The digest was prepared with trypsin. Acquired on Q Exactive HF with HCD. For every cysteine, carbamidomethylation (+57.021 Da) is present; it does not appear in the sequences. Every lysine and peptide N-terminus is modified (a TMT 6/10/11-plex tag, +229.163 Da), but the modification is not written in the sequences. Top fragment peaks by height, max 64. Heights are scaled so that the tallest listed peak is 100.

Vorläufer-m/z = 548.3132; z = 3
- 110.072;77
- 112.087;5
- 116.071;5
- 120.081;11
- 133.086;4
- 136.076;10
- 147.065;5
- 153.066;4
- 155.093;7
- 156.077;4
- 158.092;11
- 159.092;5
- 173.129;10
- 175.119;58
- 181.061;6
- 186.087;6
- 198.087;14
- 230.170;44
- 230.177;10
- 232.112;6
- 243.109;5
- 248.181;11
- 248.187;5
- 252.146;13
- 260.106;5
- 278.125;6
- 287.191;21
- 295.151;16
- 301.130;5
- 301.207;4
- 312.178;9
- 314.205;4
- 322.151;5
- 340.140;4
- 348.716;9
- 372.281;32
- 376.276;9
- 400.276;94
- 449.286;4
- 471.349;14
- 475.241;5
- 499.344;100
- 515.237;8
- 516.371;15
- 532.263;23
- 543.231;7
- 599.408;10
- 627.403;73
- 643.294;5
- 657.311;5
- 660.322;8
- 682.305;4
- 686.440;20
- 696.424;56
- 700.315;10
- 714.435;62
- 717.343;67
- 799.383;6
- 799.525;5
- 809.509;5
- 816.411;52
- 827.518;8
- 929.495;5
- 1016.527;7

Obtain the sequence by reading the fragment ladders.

The precursor's neutral mass is 1641.918 Da, given m/z 548.3132 and charge 3+.

y ladder from the C-terminus, baseline water + proton = 19.018:
y1 175.119: +156.101 = R
y2 312.178: +137.059 = H
y3 475.241: +163.063 = Y
y4 532.263: +57.022 = G
y5 660.322: +128.059 = Q
y6 717.343: +57.021 = G
y7 816.411: +99.068 = V
y8 929.495: +113.084 = L/I
y9 1016.527: +87.032 = S
From: last y ion; to: whole peptide (MH+); difference: 626.40 = a gap, not read here

b ions read from the N-terminal end; the starting point is a proton (1.007):
b1 287.191: +286.184 = G with the terminal +229.16
b2 400.276: +113.085 = L/I
b3 499.344: +99.068 = V
b4 627.403: +128.059 = Q
b5 714.435: +87.032 = S
b6 827.518: +113.083 = L/I

The peptide that matches is GIVQSIVGQGYHR, with a calculated mass of 1641.915 Da. Telling L from I takes more than these masses.

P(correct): 99%
Interpreted peaks: 110.072 -> H immonium; 112.087 -> R-NH3 immonium; 136.076 -> Y immonium; 158.092 -> y1-NH3; 175.119 -> y1; 186.087 -> int GQ; 230.170 -> cleaved tag; 243.109 -> int GQG; 287.191 -> b1; 295.151 -> y2-NH3; 301.130 -> int YH; 312.178 -> y2; 322.151 -> y5-NH3++; 372.281 -> a2; 400.276 -> b2; 471.349 -> a3; 475.241 -> y3; 499.344 -> b3; 515.237 -> y4-NH3; 532.263 -> y4; 599.408 -> a4; 627.403 -> b4; 643.294 -> y5-NH3; 660.322 -> y5; 686.440 -> a5; 696.424 -> b5-H2O; 700.315 -> y6-NH3; 714.435 -> b5; 717.343 -> y6; 799.383 -> y7-NH3; 799.525 -> a6; 809.509 -> b6-H2O; 816.411 -> y7; 827.518 -> b6; 929.495 -> y8; 1016.527 -> y9